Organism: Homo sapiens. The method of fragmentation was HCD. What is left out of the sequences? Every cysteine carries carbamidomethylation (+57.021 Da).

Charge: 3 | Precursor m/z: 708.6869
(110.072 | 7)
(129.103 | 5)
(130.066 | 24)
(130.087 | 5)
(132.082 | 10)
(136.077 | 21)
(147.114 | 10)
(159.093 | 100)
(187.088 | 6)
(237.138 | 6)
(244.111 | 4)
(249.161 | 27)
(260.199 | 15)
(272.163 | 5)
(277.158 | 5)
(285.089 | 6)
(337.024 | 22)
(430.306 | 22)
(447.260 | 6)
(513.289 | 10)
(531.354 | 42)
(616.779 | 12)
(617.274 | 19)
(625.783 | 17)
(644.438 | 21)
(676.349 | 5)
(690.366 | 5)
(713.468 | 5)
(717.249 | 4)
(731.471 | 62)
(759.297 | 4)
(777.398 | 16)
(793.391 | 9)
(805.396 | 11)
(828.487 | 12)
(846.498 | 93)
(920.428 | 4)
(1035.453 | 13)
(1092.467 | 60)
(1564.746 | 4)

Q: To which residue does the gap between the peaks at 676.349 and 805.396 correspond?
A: A gap of 129.047 fits glutamate (E), residue mass 129.043.

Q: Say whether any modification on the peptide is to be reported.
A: No, none.

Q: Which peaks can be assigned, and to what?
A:
m/z 159.093: immonium W
m/z 846.498: y8
m/z 731.471: y7
m/z 1092.467: b9
m/z 531.354: y5
m/z 249.161: a2
m/z 430.306: y4
m/z 136.077: immonium Y
m/z 644.438: y6
m/z 777.398: a6
m/z 260.199: y2
m/z 1035.453: b8
m/z 828.487: y8-H2O
m/z 805.396: b6
m/z 513.289: b4
m/z 147.114: y1
m/z 110.072: immonium H
m/z 237.138: internal-VH
m/z 130.087: y1-NH3
m/z 676.349: b5
m/z 272.163: internal-LTG
m/z 277.158: b2
m/z 129.103: y1-H2O
m/z 713.468: y7-H2O
m/z 244.111: internal-GW
m/z 920.428: b7

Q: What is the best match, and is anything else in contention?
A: YIVHYEDDGWDSLTGLLK (0.99)

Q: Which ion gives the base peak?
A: The ion at m/z 159.093 is immonium W, corresponding to the immonium ion of tryptophan.

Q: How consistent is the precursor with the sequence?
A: Calculated m/z 708.6810 implies an error of +8.3 ppm.